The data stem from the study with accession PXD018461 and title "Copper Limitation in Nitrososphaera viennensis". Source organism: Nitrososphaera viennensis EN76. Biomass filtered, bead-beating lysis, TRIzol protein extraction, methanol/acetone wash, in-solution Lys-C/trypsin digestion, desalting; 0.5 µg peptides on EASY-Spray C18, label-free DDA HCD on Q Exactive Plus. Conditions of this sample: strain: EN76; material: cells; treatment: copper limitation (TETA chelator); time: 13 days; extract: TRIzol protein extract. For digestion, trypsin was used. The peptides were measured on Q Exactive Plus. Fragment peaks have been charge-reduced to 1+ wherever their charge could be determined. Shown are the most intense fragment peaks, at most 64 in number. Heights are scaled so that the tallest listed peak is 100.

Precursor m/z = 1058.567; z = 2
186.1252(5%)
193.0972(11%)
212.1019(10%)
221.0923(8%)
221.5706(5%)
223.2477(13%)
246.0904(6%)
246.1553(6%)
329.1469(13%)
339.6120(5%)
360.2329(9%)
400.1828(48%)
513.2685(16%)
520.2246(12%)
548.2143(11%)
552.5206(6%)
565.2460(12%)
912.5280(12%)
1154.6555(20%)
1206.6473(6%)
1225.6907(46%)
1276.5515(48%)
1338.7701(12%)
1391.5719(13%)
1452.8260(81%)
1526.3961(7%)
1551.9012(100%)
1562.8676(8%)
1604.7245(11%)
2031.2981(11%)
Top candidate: GYMNVVNLAELYYILGRK (confidence 0.90)
Calculated monoisotopic mass: 2115.1187 Da; Intensity explained: 57%; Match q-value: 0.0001; From protein: PilT protein domain protein (NVIE_009390, A0A060HER6); Organism: Nitrososphaera viennensis; Residues whose order the peaks leave open: G1-Y2, M3-V5, E10-L11, Y12-L15, G16-K18
Marked peaks:
186.1252(5%) (unknown)
193.0972(11%) (a2)
212.1019(10%) (unknown)
221.0923(8%) (b2)
221.5706(5%) (unknown)
223.2477(13%) (unknown)
246.0904(6%) (int(MN))
246.1553(6%) (unknown)
329.1469(13%) (unknown)
339.6120(5%) (unknown)
360.2329(9%) (y3)
400.1828(48%) (unknown)
513.2685(16%) (unknown)
520.2246(12%) (unknown)
548.2143(11%) (b5-NH3)
552.5206(6%) (unknown)
565.2460(12%) (b5)
912.5280(12%) (y7)
1154.6555(20%) (y9)
1206.6473(6%) (unknown)
1225.6907(46%) (y10)
1276.5515(48%) (unknown)
1338.7701(12%) (y11)
1391.5719(13%) (unknown)
1452.8260(81%) (y12)
1526.3961(7%) (unknown)
1551.9012(100%) (y13)
1562.8676(8%) (unknown)
1604.7245(11%) (unknown)
2031.2981(11%) (unknown)